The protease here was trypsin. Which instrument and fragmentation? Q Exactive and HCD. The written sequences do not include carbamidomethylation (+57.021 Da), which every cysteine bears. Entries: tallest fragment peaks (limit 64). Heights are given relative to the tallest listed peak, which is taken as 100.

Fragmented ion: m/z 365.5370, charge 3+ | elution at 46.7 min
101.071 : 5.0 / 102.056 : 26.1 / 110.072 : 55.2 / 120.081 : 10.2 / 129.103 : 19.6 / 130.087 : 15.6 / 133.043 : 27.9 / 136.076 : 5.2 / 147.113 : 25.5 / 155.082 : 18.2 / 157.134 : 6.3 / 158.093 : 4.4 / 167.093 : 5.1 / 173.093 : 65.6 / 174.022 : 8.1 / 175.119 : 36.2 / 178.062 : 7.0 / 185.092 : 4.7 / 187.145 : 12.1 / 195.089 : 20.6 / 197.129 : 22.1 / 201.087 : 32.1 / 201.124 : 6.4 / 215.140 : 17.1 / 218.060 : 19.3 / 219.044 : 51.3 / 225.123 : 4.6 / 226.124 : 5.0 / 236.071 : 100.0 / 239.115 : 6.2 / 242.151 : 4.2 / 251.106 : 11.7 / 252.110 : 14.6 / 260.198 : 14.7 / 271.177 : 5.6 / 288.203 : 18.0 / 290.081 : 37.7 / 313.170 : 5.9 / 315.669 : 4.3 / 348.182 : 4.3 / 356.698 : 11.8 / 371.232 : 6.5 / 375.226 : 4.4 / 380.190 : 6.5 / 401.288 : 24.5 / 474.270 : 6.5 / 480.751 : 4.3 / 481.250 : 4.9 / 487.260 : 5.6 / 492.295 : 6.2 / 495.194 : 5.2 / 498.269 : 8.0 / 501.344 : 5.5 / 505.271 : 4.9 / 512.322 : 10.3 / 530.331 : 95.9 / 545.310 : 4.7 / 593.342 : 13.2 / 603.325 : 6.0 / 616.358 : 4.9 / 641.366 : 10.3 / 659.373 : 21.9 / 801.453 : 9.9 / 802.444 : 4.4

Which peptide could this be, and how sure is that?
VGHNADLQIK
Probability: 99%

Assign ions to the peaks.
ion	m/z
Imm-H	110.072
y1	147.113
a2	129.103
y1-NH3	130.087
y2	260.198
y7	801.453
y9++	498.269
y3-NH3	371.232
y4	501.344
Imm-Q	101.071
y5	616.358

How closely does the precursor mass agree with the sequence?
Calc. m/z 365.5366, error +1.1 ppm.

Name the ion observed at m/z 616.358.
For m/z 616.358, the assignment is y5: the last 5 residues (DLQIK), charge 1+.

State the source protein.
Histone H5 (P02259, Gallus gallus), residues 61 to 70 (shared; other genes: 1).

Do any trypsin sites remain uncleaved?
It has none.